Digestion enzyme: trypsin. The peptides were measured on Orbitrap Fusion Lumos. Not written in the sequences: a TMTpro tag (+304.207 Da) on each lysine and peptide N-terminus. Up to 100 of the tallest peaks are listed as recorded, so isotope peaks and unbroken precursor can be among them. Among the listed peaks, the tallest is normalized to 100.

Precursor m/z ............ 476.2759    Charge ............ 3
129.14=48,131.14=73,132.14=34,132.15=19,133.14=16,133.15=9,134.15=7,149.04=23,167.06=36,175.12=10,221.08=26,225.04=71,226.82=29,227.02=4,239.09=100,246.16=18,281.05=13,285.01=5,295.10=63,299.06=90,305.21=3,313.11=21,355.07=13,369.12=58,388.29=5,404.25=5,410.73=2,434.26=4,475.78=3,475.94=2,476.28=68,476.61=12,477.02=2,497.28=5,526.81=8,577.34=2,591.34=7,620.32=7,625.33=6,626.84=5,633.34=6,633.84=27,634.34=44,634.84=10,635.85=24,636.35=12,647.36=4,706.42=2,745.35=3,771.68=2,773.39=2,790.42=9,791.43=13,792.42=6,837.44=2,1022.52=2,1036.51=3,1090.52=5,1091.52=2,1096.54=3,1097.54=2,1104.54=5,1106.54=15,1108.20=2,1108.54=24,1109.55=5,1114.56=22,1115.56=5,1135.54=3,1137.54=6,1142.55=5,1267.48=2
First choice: EADKEAR, high, 90%
Mods: only the fixed ones
Precursor error: -1.0 ppm
Share of listed intensity explained: 29%
Measured neutral mass: 1425.806 Da
Residues whose order the peaks leave open: A2-D3
Assigned peaks:
131.14  reporter ion
476.28  precursor^3
129.14  reporter ion
132.14  reporter ion
132.15  reporter ion
246.16  y_2
133.14  reporter ion
476.61  precursor^3 isotope
175.12  y_1
133.15  reporter ion
526.81  b_4^2
620.32  b_3
134.15  reporter ion
591.34  b_5^2
497.28  y_6^2
404.25  y_4^2
434.26  b_1
305.21  intact tag